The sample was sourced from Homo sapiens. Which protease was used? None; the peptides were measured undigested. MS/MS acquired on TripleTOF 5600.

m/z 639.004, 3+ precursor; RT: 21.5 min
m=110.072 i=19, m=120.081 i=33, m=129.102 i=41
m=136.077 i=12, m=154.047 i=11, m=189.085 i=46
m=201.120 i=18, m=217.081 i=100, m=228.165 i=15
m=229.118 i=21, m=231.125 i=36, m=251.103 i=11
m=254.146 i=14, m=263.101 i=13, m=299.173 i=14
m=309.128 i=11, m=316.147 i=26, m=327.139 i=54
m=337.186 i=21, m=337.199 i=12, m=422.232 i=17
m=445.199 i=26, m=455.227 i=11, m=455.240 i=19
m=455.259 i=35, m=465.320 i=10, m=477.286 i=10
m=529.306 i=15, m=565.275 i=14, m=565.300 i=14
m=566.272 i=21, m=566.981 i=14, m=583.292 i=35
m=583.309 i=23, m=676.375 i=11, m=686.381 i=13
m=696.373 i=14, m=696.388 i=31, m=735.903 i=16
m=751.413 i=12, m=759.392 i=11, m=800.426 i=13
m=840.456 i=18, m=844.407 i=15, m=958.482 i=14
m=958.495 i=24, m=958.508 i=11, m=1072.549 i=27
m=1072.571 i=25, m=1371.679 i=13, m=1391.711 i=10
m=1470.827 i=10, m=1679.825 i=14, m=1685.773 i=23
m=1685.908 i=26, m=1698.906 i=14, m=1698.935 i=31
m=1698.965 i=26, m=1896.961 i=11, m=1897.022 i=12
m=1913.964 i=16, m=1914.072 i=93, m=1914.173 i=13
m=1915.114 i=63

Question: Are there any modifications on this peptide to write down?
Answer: None.

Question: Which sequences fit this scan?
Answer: SEVEVKSVVDFIQKHGN, almost certain, 99%

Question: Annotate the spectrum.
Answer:
217.081 → b2
327.139 → y3
189.085 → a2
583.292 → y5
120.081 → imm. F
1072.549 → b10
316.147 → b3
445.199 → b4
566.272 → y5-NH3
110.072 → imm. H
455.240 → y4
840.456 → b8-H2O
422.232 → y7^2
735.903 → y13^2
1698.906 → y15
958.482 → y8
696.373 → y6
566.981 → y15^3
800.426 → y14^2
686.381 → y12^2
309.128 → y3-H2O
759.392 → b7
1470.827 → y13